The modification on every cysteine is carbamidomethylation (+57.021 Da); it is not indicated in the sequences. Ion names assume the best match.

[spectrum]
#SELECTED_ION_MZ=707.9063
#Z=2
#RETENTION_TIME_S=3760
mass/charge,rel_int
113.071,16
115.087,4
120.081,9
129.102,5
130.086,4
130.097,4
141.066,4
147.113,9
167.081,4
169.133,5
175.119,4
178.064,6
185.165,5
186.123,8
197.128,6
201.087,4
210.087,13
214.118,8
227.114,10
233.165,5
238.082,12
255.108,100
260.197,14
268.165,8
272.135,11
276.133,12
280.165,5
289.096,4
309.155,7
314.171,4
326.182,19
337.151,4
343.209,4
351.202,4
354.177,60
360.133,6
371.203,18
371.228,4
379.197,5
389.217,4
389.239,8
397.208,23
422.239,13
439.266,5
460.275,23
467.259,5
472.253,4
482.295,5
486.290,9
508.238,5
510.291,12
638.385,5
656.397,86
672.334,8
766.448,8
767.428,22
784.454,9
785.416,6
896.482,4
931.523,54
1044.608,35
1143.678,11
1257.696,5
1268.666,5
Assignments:
m/z 120.081: immonium F
m/z 129.102: y1-H2O
m/z 130.086: y1-NH3
m/z 130.097: a1
m/z 147.113: y1
m/z 169.133: internal PV-CO
m/z 186.123: internal NV-CO
m/z 197.128: internal PV
m/z 201.087: internal AE
m/z 214.118: internal NV
m/z 255.108: b2-NH3
m/z 260.197: y2
m/z 268.165: internal PVA
m/z 272.135: b2
m/z 276.133: internal FQ
m/z 314.171: internal AEL
m/z 343.209: a3
m/z 354.177: b3-NH3
m/z 371.203: b3
m/z 371.228: y3-H2O
m/z 389.217: internal IFQ
m/z 389.239: y3
m/z 397.208: internal PVAE
m/z 460.275: y4
m/z 467.259: b4-NH3
m/z 472.253: internal FQPV
m/z 510.291: internal PVAEL
m/z 638.385: y6-H2O
m/z 656.397: y6
m/z 766.448: y7-H2O
m/z 767.428: y7-NH3
m/z 784.454: y7
m/z 931.523: y8
m/z 1044.608: y9
m/z 1143.678: y10
Candidates: {"R(cit)NVIFQPVAELK": "near certain, 99%"}
Formula: C65H107N17O18
Theoretical neutral mass: 1413.7980 Da
Error: +0.0 ppm
Share of listed intensity explained: 75%
Protein: ATP-dependent 6-phosphofructokinase, platelet type (PFKP, Q01813)
Stretches of unproven order: R1-N2, P7-V8

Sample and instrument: The sample was prepared from Homo sapiens. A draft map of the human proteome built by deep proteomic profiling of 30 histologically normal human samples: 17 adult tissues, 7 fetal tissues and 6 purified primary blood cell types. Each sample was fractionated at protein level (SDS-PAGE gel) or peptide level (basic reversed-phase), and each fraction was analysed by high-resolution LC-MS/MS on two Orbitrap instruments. Experimental condition: clinical group: histologically normal; time: adult; material: spinal cord; extract: basic reversed-phase peptide fractionation; method: basic reversed-phase fractionation, LTQ Orbitrap Elite; fraction: 15. The proteins underwent trypsin digestion. The method of fragmentation was HCD.